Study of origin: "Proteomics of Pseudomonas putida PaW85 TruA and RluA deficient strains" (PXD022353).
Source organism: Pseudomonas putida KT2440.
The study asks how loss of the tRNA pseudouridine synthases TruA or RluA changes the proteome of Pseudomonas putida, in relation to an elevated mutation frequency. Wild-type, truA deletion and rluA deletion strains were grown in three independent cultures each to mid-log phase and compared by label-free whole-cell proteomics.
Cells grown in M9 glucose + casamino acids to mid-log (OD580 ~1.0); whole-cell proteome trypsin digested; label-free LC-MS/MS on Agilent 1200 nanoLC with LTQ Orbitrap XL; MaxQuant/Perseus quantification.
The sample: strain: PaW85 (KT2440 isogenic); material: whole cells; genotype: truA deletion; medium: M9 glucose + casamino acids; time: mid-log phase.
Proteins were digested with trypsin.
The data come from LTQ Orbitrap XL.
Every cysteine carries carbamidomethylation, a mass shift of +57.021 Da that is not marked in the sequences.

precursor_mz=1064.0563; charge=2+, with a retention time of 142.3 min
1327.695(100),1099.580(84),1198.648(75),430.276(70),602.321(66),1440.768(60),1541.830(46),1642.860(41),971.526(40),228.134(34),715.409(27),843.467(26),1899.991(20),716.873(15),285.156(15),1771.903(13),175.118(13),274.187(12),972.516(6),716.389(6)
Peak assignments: y12 (1327.695), y10 (1099.580), y11 (1198.648), y4 (430.276), y6 (602.321), y13 (1440.768), y14 (1541.830), y15 (1642.860), y9 (971.526), b2 (228.134), y7 (715.409), y8 (843.467), y18 (1899.991), b3 (285.156), y16 (1771.903), y1 (175.118), y2 (274.187)
Likeliest peptide: VQGAETTLEVQQQLGDGVVR
ID confidence: 99%
PTMs: none
Chemical formula: C89H151N27O33
Intensity explained: 97%
Bonds covered: 16 of 19
Protein: ATP synthase subunit beta (atpD, Q88BX4)
Neutral mass: 2126.098 Da
Residues whose order the peaks leave open: V1-Q2, G15-D16, G17-V18